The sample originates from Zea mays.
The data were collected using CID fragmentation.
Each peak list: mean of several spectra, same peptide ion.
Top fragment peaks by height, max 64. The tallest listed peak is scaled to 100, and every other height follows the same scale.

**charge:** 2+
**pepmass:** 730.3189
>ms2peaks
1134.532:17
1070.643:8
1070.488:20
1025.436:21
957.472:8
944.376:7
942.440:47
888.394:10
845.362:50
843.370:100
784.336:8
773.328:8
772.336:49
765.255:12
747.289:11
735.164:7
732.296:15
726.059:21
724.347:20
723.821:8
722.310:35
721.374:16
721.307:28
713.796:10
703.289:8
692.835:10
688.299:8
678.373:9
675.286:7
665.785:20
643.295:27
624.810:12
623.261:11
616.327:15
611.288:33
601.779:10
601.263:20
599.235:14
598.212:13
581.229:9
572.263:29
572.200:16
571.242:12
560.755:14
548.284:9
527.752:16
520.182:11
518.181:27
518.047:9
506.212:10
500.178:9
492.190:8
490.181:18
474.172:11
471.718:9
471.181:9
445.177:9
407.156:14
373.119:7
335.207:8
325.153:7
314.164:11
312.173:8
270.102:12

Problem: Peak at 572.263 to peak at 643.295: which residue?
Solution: Spacing 71.032 -> alanine (A), residue mass 71.037.

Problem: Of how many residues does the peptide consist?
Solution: 12 residues long.

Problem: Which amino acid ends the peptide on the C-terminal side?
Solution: Arginine, written R.

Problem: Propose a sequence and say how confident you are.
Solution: EEMQVAEAHMER
Match confidence: secure

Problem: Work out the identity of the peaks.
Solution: y8++ (471.718) | b4-H2O (500.178) | b4 (518.181) | y4 (572.263) | b5-H2O (599.235) | y10++ (601.263) | y5 (643.295) | y11++ (665.785) | b6 (688.299) | precursor-H2O++ (721.307) | y6 (772.336) | y6 isotope (773.328) | y7 (843.370) | b8 (888.394) | y8 (942.440) | b9 (1025.436) | y9 (1070.488)

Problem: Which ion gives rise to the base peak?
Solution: m/z 843.370 = y7; the last 7 residues (AEAHMER), charge 1+.

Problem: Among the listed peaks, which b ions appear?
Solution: b4, b6, b8 and b9.

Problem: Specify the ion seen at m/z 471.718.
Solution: m/z: 471.718 | Ion: y8++ | Description: the last 8 residues (VAEAHMER), charge 2+

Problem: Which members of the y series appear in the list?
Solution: y4, y5, y6, y7, y8, y9, y10 and y11.